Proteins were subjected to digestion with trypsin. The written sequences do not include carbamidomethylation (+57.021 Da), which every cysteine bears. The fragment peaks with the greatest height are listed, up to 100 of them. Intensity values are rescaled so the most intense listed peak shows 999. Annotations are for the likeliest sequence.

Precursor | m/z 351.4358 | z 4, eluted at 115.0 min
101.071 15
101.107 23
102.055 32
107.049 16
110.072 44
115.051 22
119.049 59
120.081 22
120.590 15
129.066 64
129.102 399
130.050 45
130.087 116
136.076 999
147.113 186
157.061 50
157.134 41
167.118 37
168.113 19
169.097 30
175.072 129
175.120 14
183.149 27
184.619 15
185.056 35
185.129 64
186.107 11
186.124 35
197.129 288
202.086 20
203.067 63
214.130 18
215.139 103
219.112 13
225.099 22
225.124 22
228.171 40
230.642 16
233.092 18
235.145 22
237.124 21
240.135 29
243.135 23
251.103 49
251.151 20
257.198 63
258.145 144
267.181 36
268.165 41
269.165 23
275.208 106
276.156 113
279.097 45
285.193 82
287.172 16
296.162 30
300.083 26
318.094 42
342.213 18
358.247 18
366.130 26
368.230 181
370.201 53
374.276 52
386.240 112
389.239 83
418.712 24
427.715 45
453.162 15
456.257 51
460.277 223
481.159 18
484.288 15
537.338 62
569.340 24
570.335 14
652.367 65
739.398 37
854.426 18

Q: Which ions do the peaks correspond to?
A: y1 = 147.113, y2 = 275.208, y3 = 374.276, y4 = 537.338, y5 = 652.367, y6 = 739.398, y6^2 = 370.201, y7 = 854.426, y7^2 = 427.715, b2 = 186.124, b3 = 285.193, b4 = 386.240, y1-18 = 129.102, y1-17 = 130.087, y7-18^2 = 418.712, b2-18 = 168.113, b2-17 = 169.097, b3-18 = 267.181, b3-17 = 268.165, b4-18 = 368.230, b4-18^2 = 184.619, a1 = 101.107, a3 = 257.198, a4 = 358.247, internal DS-28 = 175.072, internal DS-18 = 185.056, internal DS = 203.067, internal VK = 228.171, internal GVT-18 = 240.135, internal YD-28 = 251.103, internal GVT = 258.145, internal YD = 279.097, internal DSD-18 = 300.083, internal DSD = 318.094, internal YDS = 366.130, internal YDSD = 481.159, immonium Y = 136.076

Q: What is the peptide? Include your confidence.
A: KGVTYDSDYVKK
Probability: 99%

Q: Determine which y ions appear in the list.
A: y1, y2, y3, y4, y5, y6 and y7.